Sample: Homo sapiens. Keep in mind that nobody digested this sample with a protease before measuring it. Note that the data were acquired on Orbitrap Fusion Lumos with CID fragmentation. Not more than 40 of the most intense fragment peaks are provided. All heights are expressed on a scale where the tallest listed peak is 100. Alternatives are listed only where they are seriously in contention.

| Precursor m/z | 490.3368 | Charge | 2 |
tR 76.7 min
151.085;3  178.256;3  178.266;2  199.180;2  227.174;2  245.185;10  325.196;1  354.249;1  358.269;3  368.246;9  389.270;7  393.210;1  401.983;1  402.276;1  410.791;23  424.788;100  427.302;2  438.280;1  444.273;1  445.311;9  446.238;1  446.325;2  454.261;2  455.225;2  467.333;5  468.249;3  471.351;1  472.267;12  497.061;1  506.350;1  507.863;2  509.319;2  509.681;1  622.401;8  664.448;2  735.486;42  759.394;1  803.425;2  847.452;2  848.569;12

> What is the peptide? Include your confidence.
#1 APRALLLLL (0.85)

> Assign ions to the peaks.
b8^2 424.788, b7 735.486, b8 848.569, y2 245.185, b7^2 368.246, b6 622.401, b2-H2O 151.085, y3 358.269, b5 509.319, y2-H2O 227.174, internal PRALLL 664.448, b3 325.196, y4 471.351, internal PRAL 438.280

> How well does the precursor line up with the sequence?
The mass error is +0.1 ppm, as the calculated m/z is 490.3368.

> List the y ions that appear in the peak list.
y2, y3 and y4.